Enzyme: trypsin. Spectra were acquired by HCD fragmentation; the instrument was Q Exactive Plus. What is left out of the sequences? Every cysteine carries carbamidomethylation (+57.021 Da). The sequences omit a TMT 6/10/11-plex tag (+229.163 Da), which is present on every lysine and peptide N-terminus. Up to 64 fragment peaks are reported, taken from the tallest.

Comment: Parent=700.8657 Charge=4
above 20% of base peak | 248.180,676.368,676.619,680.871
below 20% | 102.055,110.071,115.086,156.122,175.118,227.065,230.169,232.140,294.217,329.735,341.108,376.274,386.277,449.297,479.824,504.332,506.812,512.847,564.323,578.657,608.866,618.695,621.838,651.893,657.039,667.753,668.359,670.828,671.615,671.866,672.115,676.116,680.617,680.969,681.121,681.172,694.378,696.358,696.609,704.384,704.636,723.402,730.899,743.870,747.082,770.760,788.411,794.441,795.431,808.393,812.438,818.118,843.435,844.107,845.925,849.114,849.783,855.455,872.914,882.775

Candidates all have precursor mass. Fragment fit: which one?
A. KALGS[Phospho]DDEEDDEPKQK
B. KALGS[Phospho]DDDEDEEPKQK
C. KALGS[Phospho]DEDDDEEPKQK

B.

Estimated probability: 99%
Peak identities: 102.055 [immonium E], 230.169 [intact tag], 294.217 [b1^2], 329.735 [b2^2], 376.274 [y1], 386.277 [b3^2], 449.297 [b5-H3PO4^2], 479.824 [y4^2], 504.332 [y2], 506.812 [b6-H3PO4^2], 564.323 [b7-H3PO4^2], 608.866 [y6^2], 621.838 [b8-H3PO4^2], 670.828 [b8^2], 676.368 [prec-H3PO4^4], 676.619 [prec-H3PO4^4 iso1], 696.358 [prec-H2O^4], 696.609 [prec-NH3^4], 730.899 [y8^2], 743.870 [b10-H3PO4^2], 788.411 [y9^2], 808.393 [b11-H3PO4^2], 845.925 [y10^2], 872.914 [b12-H3PO4^2]